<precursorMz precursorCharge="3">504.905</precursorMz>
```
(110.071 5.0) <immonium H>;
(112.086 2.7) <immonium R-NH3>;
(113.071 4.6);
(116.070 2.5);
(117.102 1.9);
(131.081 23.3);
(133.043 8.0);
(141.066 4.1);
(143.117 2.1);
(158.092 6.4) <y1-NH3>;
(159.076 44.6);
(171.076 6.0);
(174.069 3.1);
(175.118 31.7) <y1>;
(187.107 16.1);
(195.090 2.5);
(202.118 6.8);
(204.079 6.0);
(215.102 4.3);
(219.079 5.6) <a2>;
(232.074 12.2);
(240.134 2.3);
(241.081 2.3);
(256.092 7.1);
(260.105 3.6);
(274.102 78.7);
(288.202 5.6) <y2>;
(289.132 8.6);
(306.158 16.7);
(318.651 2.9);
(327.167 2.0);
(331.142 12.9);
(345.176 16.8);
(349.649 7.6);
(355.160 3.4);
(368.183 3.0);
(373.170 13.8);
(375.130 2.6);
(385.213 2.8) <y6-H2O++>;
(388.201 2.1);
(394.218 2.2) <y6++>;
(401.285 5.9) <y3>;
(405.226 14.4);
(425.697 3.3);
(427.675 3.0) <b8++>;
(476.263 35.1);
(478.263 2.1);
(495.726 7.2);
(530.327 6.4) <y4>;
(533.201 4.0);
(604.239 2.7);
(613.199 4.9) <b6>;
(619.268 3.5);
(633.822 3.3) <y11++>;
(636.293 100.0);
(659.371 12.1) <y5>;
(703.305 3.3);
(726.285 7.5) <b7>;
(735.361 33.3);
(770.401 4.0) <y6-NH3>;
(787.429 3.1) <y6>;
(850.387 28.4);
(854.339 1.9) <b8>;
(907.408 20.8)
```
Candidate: DMGHDGIQEEILR [near certain, 99%]
Modifications: none
Elemental formula: C62H101N19O23S
Bonds covered: 8 of 12
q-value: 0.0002
Organism: Homo sapiens

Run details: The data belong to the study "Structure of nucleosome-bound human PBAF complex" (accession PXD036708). Sample: Homo sapiens. PBAF (expressed in Expi293F cells) mixed 1:1 with acetylated nucleosome plus ADP-BeF3, cross-linked with DSS, acetone precipitated, reduced, alkylated, trypsin digested, C18 desalted; EASY-nLC, Q Exactive DDA, pLink2 analysis. Conditions of this sample: strain: Expi293F; material: purified recombinant PBAF complex bound to acetylated nucleosome; treatment: DSS cross-linking with ADP-BeF3. Proteolytic enzyme: trypsin. Fragment spectra were generated by HCD and measured on Q Exactive.